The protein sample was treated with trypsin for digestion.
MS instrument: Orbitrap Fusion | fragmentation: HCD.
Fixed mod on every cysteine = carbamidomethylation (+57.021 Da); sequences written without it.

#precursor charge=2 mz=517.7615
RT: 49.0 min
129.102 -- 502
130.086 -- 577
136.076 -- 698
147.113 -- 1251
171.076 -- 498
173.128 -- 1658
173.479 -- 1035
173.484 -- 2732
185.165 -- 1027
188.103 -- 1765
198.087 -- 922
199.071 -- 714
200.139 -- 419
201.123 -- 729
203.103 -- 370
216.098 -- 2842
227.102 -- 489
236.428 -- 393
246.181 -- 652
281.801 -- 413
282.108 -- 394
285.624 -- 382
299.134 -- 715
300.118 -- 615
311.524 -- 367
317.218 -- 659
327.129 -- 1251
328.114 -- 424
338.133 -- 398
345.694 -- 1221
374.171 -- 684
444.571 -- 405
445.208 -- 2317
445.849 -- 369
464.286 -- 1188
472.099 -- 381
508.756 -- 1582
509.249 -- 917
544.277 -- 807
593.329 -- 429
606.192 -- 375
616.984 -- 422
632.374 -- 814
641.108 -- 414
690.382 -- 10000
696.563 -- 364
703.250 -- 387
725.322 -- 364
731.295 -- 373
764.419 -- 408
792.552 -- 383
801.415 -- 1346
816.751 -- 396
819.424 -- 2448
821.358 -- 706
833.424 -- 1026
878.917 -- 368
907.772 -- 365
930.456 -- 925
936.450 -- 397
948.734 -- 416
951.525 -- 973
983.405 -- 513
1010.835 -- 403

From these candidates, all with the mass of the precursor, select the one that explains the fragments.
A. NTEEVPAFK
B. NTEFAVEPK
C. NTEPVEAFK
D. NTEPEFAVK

Best fit: D
Matches among the b and y ions: 5 for A, 5 for B, 6 for C and 9 for D.

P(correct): 99%
Ions assigned:
129.102 y1-H2O
130.086 y1-NH3
147.113 y1
188.103 a2
198.087 b2-H2O
199.071 b2-NH3
216.098 b2
227.102 EP internal
246.181 y2
317.218 y3
327.129 b3-H2O
328.114 b3-NH3
345.694 y6++
374.171 PEF internal
445.208 PEFA internal
464.286 y4
508.756 precursor-H2O++
509.249 precursor-NH3++
544.277 PEFAV internal
593.329 y5
690.382 y6
801.415 y7-H2O
819.424 y7